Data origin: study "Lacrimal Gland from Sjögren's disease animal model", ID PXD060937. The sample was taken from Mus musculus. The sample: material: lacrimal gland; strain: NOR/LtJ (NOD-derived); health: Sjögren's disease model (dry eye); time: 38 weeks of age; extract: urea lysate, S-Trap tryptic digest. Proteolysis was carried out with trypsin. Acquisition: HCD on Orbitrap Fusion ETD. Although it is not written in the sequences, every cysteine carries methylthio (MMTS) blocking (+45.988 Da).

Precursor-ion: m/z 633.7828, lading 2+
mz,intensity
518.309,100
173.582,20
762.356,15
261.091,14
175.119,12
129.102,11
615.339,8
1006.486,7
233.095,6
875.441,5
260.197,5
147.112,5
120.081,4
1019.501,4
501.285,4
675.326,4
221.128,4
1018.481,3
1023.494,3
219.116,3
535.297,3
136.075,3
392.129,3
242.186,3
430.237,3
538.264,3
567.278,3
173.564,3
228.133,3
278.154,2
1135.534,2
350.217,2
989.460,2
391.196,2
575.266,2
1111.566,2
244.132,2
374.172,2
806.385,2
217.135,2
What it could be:
- MEMISHFSER (confidence 0.99)
Formula: C53H83N15O17S2 | Calculated mass: 1265.5533 Da | Error: -1.8 ppm | Intensity explained: 29% | Bonds covered: 8 of 9 | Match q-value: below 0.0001 | Protein match: Histo-blood group ABO system transferase (Abo, P38649) | Taxon: Mus musculus | Precursor neutral mass: 1265.551 Da
Fragment ions:
175.119 → y1
391.196 → y3
538.264 → y4
675.326 → y5
762.356 → y6
875.441 → y7
1006.486 → y8
1135.534 → y9
261.091 → b2
392.129 → b3
374.172 → y3-NH3
989.460 → y8-NH3
233.095 → a2
120.081 → imm. F